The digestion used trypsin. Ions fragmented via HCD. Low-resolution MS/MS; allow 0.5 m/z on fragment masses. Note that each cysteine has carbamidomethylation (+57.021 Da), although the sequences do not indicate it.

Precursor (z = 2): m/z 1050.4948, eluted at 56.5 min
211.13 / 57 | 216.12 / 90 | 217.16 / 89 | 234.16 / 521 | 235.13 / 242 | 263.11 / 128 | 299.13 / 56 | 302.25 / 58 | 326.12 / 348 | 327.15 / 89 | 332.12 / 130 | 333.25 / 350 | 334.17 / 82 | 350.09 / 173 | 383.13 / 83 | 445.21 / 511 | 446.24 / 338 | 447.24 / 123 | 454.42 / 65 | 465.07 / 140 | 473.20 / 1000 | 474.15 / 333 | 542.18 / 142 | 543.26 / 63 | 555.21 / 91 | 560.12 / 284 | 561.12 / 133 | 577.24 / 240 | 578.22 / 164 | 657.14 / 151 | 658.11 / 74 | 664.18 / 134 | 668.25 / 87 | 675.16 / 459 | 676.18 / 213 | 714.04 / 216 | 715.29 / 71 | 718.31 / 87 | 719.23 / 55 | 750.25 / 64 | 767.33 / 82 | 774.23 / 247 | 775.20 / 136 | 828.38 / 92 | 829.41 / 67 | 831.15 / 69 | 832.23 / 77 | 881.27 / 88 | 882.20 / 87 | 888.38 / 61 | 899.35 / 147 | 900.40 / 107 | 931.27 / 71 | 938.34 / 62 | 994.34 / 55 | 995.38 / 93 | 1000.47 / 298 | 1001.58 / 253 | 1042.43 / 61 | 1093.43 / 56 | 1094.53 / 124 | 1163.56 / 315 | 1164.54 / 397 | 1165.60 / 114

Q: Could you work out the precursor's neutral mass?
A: 2098.975 Da, the result of (m/z minus 1.00728) times 2.

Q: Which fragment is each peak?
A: 234.16 (y2), 333.25 (y3), 577.24 (y5), 828.38 (y7), 899.35 (y8), 1000.47 (y9), 1163.56 (y10), 211.13 (b2), 326.12 (b3), 473.20 (b4), 560.12 (b5), 675.16 (b6), 774.23 (b7), 216.12 (y2-H2O), 542.18 (b5-H2O), 657.14 (b6-H2O), 445.21 (a4), 474.15 (b4 M+1), 561.12 (b5 M+1), 676.18 (b6 M+1), 775.20 (b7 M+1), 900.40 (y8 M+1)

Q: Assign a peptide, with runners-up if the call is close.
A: [Gln->pyro-Glu]-QVDFSDVYYTANHMIVSK
Match probability: 99%
Next best: none in contention

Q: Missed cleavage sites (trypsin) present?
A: There are none.

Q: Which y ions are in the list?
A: y2, y3, y5, y7, y8, y9 and y10.

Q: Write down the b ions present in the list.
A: b2, b3, b4, b5, b6 and b7.